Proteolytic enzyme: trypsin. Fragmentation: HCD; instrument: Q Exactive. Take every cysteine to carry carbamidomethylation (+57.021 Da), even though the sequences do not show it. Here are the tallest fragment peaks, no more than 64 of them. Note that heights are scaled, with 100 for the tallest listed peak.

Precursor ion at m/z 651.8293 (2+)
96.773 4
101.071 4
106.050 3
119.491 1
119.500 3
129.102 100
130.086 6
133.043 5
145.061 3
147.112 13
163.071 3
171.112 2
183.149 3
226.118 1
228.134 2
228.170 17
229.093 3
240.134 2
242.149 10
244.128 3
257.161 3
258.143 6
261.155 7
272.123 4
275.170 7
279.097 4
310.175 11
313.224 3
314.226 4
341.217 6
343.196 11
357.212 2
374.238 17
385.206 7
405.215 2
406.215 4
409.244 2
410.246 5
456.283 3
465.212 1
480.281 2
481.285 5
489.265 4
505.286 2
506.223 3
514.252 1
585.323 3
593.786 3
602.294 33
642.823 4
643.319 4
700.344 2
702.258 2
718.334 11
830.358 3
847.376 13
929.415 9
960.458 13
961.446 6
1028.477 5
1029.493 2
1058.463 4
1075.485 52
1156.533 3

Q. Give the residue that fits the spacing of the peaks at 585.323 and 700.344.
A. Observed 115.021, residue mass 115.027, matched to aspartate (D).

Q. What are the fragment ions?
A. [(101.071, "Imm-Q"), (129.102, "y1-H2O"), (130.086, "y1-NH3"), (147.112, "y1"), (228.134, "internal VQ"), (228.170, "b2"), (244.128, "internal KD"), (257.161, "y2-H2O"), (258.143, "y2-NH3"), (275.170, "y2"), (343.196, "b3"), (357.212, "y3-NH3"), (374.238, "y3"), (456.283, "b4"), (465.212, "b8^2"), (489.265, "y4"), (585.323, "b5"), (593.786, "y10-NH3^2"), (602.294, "y10^2"), (642.823, "precursor-H2O^2"), (643.319, "precursor-NH3^2"), (700.344, "b6"), (718.334, "y6"), (847.376, "y7"), (929.415, "b8"), (960.458, "y8"), (1028.477, "b9"), (1058.463, "y9-NH3"), (1075.485, "y9"), (1156.533, "b10")]

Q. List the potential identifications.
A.
1) VKDLEDNDVQK, probability 0.99

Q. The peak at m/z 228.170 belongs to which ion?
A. m/z: 228.170 | Ion: b2 | Description: the first 2 residues (VK), charge 1+

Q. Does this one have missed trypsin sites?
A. The missed-cleavage count is 1, with no cut after K2.

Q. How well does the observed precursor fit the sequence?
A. Calculated m/z: 651.8304; error: -1.7 ppm.

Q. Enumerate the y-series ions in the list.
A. y1, y2, y3, y4, y6, y7, y8, y9 and y10.